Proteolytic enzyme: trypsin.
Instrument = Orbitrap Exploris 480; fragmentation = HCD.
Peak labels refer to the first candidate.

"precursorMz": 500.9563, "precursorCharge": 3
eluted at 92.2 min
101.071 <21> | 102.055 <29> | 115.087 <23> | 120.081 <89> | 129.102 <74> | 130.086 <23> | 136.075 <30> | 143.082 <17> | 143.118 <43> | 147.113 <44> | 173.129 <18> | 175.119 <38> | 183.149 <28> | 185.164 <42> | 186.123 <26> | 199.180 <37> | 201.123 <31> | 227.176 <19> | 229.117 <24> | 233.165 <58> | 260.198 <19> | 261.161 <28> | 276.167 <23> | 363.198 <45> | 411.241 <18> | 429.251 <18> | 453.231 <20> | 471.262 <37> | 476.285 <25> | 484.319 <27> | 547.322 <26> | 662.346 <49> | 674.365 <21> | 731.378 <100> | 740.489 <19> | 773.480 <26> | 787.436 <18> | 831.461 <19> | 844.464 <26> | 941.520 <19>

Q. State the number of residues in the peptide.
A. 14 amino acid residues.

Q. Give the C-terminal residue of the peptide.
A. It is arginine (R).

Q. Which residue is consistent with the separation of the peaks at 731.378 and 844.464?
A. Spacing 113.086 -> leucine or isoleucine (L/I), residue mass 113.084.

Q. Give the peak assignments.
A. 175.119 y1 +R | 276.167 y2 +T | 674.365 y6 | 731.378 y7 +G | 844.464 y8 +L | 941.520 y9 +P | 471.262 y9++ | 261.161 b2 +FL | 186.123 y3-H2O++ | 429.251 b4-H2O | 233.165 a2 | 120.081 imm(F)

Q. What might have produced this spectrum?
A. {"FLSVLPLGGNNITR": 0.99}

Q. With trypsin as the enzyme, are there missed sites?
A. No missed cleavages.

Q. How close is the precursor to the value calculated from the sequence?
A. The calculated m/z equals 500.9559; accordingly, the error equals +0.7 ppm.